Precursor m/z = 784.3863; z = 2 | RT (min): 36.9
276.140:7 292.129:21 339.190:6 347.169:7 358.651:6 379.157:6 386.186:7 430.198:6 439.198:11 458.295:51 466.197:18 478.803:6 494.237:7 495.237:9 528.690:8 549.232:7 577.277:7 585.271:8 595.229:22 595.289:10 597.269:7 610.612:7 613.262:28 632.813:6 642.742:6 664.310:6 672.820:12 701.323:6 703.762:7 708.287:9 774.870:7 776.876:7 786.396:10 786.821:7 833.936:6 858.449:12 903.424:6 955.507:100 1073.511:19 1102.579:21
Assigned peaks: 292.129 -> int(YQ), 439.198 -> int(YQF), 458.295 -> y4, 466.197 -> b4, 613.262 -> b5, 858.449 -> y8, 955.507 -> y9, 1102.579 -> y10
Proposed sequence: SSYQFPGDDIPITK
Confidence: 90%
PTMs: none
Calculated mass: 1566.7566 Da
Error: +0.9 ppm
Intensity explained: 51%
Source protein: Elongation factor Tu (tufA, Q99QM0)
Residues: 159-172
Neutral mass: 1566.758 Da
Termini: one end was not made by the enzyme

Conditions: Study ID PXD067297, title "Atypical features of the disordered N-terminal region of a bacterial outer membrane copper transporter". Source organism: Caulobacter vibrioides NA1000. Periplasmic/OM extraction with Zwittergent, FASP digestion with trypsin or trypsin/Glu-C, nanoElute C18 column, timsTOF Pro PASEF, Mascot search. The sample: strain: NA1000; medium: PYE. Proteins were cut into peptides with trypsin. Run on timsTOF Pro.